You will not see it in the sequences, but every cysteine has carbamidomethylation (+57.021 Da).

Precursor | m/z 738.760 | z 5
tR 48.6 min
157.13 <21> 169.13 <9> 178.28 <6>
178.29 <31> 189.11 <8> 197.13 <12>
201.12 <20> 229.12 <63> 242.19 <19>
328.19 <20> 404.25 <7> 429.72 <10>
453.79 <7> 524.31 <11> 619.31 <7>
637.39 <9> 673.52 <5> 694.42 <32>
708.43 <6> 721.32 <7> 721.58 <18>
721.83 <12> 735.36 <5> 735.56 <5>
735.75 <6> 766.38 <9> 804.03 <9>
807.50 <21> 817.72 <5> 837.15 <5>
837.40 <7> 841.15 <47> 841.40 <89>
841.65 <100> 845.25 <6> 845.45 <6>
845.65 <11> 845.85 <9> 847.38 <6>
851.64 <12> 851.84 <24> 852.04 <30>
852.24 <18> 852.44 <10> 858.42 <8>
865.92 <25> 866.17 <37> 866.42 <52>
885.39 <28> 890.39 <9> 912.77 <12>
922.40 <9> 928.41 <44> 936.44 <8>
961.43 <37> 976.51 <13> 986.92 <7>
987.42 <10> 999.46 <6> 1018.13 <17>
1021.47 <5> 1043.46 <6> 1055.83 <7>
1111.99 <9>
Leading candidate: VEVPVLGIVENM(ox)SVHICSNCGHHEPIFGTGGAEK
Match confidence: 90%
Mods: oxidation on M12; Elemental formula: C158H249N45O51S3; Monoisotopic mass: 3688.7436 Da; Intensity explained: 21%; Cleavages seen: 9 of 33; Protein match: Iron-sulfur cluster carrier protein (mrp, P0AF08); Protein's organism: Escherichia coli; Observed mass: 3688.764 Da
Marked peaks: y7 (619.31) | y8 (766.38) | y10 (976.51) | y27 3+ (999.46) | b2 (229.12) | b3 (328.19) | b5 (524.31) | b6 (637.39) | b7 (694.42) | b8 (807.50) | y16-NH3 2+ (847.38) | y17-H2O 2+ (890.39) | a2 (201.12) | parent-NH3 5+ (735.36) | parent-NH3 5+ iso1 (735.56) | parent-NH3 5+ iso2 (735.75)

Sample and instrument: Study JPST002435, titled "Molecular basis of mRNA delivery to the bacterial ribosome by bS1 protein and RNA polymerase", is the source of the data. Species sampled: Escherichia coli. The peptides result from digestion with trypsin. Precursors were fragmented using HCD; instrument: Orbitrap Fusion Lumos.